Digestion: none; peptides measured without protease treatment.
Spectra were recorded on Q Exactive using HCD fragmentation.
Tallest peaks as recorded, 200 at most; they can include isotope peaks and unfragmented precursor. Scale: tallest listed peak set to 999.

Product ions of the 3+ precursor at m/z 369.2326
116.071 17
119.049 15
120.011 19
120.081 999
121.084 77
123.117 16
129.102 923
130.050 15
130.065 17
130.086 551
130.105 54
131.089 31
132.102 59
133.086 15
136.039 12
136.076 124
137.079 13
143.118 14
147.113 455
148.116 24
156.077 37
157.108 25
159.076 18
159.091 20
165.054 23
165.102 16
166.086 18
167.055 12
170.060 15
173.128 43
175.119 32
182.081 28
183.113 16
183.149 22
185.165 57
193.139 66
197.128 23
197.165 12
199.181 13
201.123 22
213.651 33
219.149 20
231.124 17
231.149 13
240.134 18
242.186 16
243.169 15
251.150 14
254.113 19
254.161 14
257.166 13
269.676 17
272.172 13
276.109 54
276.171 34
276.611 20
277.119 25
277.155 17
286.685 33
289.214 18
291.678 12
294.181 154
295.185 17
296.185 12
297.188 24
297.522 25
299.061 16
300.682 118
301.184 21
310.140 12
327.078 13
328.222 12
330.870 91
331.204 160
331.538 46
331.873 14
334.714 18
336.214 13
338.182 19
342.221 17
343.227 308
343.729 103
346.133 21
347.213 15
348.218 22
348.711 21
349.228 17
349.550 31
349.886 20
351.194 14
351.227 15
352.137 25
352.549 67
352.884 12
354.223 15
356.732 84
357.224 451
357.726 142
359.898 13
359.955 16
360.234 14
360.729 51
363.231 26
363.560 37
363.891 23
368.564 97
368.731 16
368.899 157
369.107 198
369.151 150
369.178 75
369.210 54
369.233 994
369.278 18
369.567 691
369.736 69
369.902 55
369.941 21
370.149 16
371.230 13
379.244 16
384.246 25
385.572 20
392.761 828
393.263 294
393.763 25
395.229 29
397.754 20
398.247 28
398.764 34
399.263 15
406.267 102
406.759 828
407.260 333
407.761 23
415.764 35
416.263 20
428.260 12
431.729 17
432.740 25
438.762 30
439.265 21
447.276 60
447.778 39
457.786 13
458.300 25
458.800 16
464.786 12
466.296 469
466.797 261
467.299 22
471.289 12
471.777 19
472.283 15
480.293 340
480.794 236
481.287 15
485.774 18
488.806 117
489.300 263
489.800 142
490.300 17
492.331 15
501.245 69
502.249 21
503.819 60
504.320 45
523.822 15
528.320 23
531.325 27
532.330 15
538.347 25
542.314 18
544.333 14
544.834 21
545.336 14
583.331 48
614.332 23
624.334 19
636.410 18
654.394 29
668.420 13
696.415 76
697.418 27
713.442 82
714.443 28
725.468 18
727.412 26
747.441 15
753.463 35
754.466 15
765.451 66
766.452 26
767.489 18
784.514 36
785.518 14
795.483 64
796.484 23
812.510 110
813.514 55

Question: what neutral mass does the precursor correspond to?
Subtract 1.00728 from the m/z and multiply the result by 3: 1104.676 Da.

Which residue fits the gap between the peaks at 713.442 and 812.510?
With a residue mass of 99.068, valine (V) matches the gap of 99.068.

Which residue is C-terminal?
K, lysine.

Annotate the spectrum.
| m/z | ion |
|---|---|
| 147.11 | y1 |
| 294.18 | y2 |
| 197.13 | y3^2 |
| 297.19 | y5^2 |
| 213.65 | b3^2 |
| 257.17 | b4^2 |
| 300.68 | b5^2 |
| 713.44 | b6 |
| 357.22 | b6^2 |
| 812.51 | b7 |
| 406.76 | b7^2 |
| 480.29 | b8^2 |
| 129.10 | y1-H2O |
| 130.09 | y1-NH3 |
| 276.17 | y2-H2O |
| 277.16 | y2-NH3 |
| 583.33 | b5-NH3 |
| 291.68 | b5-H2O^2 |
| 696.42 | b6-NH3 |
| 348.22 | b6-H2O^2 |
| 348.71 | b6-NH3^2 |
| 795.48 | b7-NH3 |
| 397.75 | b7-H2O^2 |
| 398.25 | b7-NH3^2 |
| 471.29 | b8-H2O^2 |
| 471.78 | b8-NH3^2 |
| 784.51 | a7 |
| 363.23 | precursor-H2O^3 |
| 363.56 | precursor-NH3^3 |
| 369.23 | precursor^3 |
| 173.13 | SL-CO internal |
| 183.11 | SL-H2O internal |
| 201.12 | SL internal |
| 120.08 | imm F |
| 121.08 | imm F 13C |
| 131.09 | y1-NH3 13C |
| 148.12 | y1 13C |
| 295.19 | y2 13C |
| 301.18 | b5^2 13C |
| 357.73 | b6^2 13C |
| 363.89 | precursor-NH3^3 13C |
| 369.57 | precursor^3 13C |
| 369.90 | precursor^3 13C2 |
| 407.26 | b7^2 13C |
| 407.76 | b7^2 13C2 |
| 472.28 | b8-NH3^2 13C |
| 480.79 | b8^2 13C |
| 697.42 | b6-NH3 13C |
| 714.44 | b6 13C |
| 785.52 | a7 13C |
| 796.48 | b7-NH3 13C |
| 813.51 | b7 13C |

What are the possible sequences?
RLRSSLVFK
Reliability: almost certain

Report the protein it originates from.
Protein FAM83B (FAM83B, Q5T0W9), residues 539 to 547.

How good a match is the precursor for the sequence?
Taking 369.2329 as the calculated m/z, the error equals -0.7 ppm.

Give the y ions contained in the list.
y1, y2, y3 and y5.